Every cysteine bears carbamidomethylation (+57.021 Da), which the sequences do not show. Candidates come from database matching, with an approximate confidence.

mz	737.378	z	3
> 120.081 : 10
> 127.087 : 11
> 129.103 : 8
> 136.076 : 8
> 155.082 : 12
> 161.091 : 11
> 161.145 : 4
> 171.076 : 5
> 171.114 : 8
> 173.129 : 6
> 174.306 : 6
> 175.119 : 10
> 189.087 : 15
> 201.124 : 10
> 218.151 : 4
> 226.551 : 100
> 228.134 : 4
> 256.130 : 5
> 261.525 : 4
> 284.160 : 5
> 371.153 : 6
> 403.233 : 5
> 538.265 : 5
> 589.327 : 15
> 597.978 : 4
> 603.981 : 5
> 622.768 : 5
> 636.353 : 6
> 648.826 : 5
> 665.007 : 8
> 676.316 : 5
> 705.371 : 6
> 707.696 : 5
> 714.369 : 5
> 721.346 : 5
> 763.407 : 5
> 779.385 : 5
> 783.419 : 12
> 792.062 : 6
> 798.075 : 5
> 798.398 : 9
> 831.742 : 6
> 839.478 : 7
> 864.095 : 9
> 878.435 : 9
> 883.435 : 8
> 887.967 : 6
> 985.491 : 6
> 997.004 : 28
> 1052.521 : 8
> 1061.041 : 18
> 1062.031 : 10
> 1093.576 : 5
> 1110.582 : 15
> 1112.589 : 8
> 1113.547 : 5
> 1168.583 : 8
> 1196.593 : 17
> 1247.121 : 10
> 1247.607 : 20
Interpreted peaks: 120.081 (immonium F), 175.119 (y1+), 201.124 (a2+), 538.265 (b5+), 589.327 (y5+), 705.371 (y13-NH3++), 763.407 (y14++), 839.478 (y7+), 985.491 (b9+), 1112.589 (y10+)
Candidates, best first:
1. DLTAHFVSNIDGTHIAETLR (confidence 0.90)
Modified residues: none
Cleavages seen: 7 of 19
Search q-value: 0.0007
Protein match: Glucose-6-phosphate isomerase (FOMPIDRAFT_1033695, S8F3E9)
Residues: 180-199
Precursor neutral mass: 2209.112 Da
Order taken from the database: D1-H5, V7-N9, D11-T13, H14-I15, A16-L19

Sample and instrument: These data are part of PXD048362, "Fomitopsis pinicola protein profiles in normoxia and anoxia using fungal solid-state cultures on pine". organism=Fomitopsis pinicola. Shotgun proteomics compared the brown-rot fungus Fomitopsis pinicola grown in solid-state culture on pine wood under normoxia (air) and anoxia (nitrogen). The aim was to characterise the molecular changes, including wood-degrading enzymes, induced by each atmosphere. Digestion of the proteins employed trypsin. Analysis was carried out on Orbitrap Exploris 480.